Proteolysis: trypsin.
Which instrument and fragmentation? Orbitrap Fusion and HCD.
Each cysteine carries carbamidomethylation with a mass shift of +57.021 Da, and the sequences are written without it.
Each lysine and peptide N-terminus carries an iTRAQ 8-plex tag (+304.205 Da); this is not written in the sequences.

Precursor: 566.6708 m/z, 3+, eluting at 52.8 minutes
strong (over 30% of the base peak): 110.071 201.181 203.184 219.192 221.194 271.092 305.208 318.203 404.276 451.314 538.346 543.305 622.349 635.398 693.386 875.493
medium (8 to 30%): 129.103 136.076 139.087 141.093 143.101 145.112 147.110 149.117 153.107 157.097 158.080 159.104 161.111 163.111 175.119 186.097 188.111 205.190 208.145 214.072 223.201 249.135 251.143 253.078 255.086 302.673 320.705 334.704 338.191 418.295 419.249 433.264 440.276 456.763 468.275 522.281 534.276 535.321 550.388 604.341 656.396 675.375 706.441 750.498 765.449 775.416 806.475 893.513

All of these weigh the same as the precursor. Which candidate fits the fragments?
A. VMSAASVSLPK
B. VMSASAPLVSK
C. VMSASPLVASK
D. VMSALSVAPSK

D, i.e. VMSALSVAPSK. Count the b and y ions that match: 5 for A, 7 for B, 6 for C and 11 for D.

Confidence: 99%
Fragment ions:
ion	m/z
y3++	318.203
b1+	404.276
y1+	451.314
b2+	535.321
y2+	538.346
b3-H2O+	604.341
b3+	622.349
y3+	635.398
b4-H2O+	675.375
b4+	693.386
y4+	706.441
b5+	806.475
b6-H2O+	875.493
b6+	893.513